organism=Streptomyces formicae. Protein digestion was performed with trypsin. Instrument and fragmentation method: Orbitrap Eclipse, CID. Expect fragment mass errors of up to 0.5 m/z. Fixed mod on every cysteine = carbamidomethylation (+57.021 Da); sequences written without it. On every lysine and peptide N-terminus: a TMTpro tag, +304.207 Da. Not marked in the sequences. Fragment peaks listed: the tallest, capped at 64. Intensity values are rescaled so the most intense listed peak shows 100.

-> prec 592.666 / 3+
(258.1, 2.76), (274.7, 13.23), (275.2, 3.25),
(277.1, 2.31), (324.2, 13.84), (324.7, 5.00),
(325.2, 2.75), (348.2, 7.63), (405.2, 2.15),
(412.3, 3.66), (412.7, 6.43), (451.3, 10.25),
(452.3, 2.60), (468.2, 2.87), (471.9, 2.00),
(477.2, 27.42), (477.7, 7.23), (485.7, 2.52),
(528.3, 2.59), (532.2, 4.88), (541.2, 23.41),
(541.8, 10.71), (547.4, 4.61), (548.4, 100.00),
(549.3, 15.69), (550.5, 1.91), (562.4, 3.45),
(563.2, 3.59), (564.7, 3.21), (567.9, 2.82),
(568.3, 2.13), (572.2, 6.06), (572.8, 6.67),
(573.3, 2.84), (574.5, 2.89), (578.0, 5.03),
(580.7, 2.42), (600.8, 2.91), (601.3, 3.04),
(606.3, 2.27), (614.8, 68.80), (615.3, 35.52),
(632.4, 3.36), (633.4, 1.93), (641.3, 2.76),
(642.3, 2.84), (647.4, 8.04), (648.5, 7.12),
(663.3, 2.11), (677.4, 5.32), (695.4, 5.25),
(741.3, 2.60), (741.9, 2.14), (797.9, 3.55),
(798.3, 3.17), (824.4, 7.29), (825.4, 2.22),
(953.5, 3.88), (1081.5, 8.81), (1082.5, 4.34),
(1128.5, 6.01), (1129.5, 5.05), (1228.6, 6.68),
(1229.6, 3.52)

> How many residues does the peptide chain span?
Its length is 10 residues.

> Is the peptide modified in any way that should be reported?
Negative.

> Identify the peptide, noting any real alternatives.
{"SVADFEQFPK": "99%"}

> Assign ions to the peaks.
548.4 y2 | 614.8 b8++ | 477.2 b6++ or y5++ | 541.2 b7++ | 549.3 y2 iso1 | 274.7 y2++ | 451.3 y1 | 1081.5 b7 | 348.2 y3++ | 824.4 b5 | 1228.6 b8 | 695.4 y3 | 953.5 b6 | 412.3 y4++ | 1229.6 b8 iso1 | 562.4 b3 | 452.3 y1 iso1 | 825.4 b5 iso1 | 663.3 b9++

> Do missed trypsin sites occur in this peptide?
No, none.